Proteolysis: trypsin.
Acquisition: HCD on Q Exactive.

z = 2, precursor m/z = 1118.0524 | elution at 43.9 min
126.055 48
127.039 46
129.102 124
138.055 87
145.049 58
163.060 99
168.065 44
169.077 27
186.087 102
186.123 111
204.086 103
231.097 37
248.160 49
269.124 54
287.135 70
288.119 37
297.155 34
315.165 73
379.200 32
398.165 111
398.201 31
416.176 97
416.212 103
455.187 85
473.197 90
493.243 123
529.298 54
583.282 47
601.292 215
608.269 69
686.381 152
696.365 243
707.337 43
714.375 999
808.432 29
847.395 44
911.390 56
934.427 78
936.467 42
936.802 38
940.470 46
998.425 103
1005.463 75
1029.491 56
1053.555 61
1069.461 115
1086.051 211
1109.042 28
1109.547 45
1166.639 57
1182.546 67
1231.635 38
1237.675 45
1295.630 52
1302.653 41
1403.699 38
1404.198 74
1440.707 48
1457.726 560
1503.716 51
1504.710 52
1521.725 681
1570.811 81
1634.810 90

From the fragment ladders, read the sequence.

From precursor m/z 1118.0524 and charge 2+, the neutral mass comes to 2234.090 Da.

y ions in order from the C-terminus, measured from water plus a proton (19.018):
y2 248.160: +229.142 = a gap that fits K + T (order open)
y3 379.200: +131.040 = M
y4 493.243: +114.043 = N
y5 608.269: +115.026 = D
y6 707.337: +99.068 = V
y8 911.390: +204.053 = a gap that fits G + M(+15.99) (order open)
y9 998.425: +87.035 = S
y10 1069.461: +71.036 = A
y11 1182.546: +113.085 = L/I
y12 1295.630: +113.084 = L/I
y14 1521.725: +226.095 = a gap that fits E + P (order open)
y15 1634.810: +113.085 = L/I
Remaining mass between the last y ion and MH+: 600.29 = an unread stretch

With a proton (1.007) as the starting point, the b ladder from the N-terminus reads:
b2 186.087: +185.080 = a gap that fits A + N, or G + Q (order open)
b3 287.135: +101.048 = T
b4 416.176: +129.041 = E
b5 473.197: +57.021 = G
b6 601.292: +128.095 = K
b7 714.375: +113.083 = L/I
b9 940.470: +226.095 = a gap that fits E + P (order open)
b10 1053.555: +113.085 = L/I
b11 1166.639: +113.084 = L/I
b12 1237.675: +71.036 = A

Combined: (185.080 Da)TEGKL(226.095 Da)LLAS(204.053 Da)VDNM(229.142 Da). These steps give only the mass of each gap. Read L as L or I.

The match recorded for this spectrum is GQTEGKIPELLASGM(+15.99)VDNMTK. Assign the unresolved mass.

185.080 Da is GQ, whose residues add up to 185.080.
226.095 Da is PE, whose residues add up to 226.095.
204.053 Da is GM(+15.99), whose residues add up to 204.057.
229.142 Da is TK, whose residues add up to 229.143.
Total: 2234.092 Da calculated, 2234.090 Da from the precursor.

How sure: 0.99
Fragment matches:
  248.16 y2
  379.20 y3
  493.24 y4
  608.27 y5
  707.34 y6
  911.39 y8
  998.43 y9
  1069.46 y10
  1182.55 y11
  1295.63 y12
  1521.73 y14
  1634.81 y15
  186.09 b2
  287.14 b3
  416.18 b4
  473.20 b5
  601.29 b6
  714.38 b7
  940.47 b9
  1053.56 b10
  1166.64 b11
  1237.68 b12
  129.10 y1-H2O
  847.40 y8-CH4SO
  934.43 y9-CH4SO
  1005.46 y10-CH4SO
  1231.64 y12-CH4SO
  1457.73 y14-CH4SO
  1503.72 y14-H2O
  1504.71 y14-NH3
  1570.81 y15-CH4SO
  269.12 b3-H2O
  398.17 b4-H2O
  455.19 b5-H2O
  583.28 b6-H2O
  696.37 b7-H2O
  686.38 a7
  1086.05 prec-CH4SO++
  1109.04 prec-H2O++
  186.12 int GK
  231.10 int TE
  288.12 int TEG
  297.16 int EGK-H2O
  315.17 int EGK
  416.21 int TEGK
  1109.55 prec-H2O++ 13C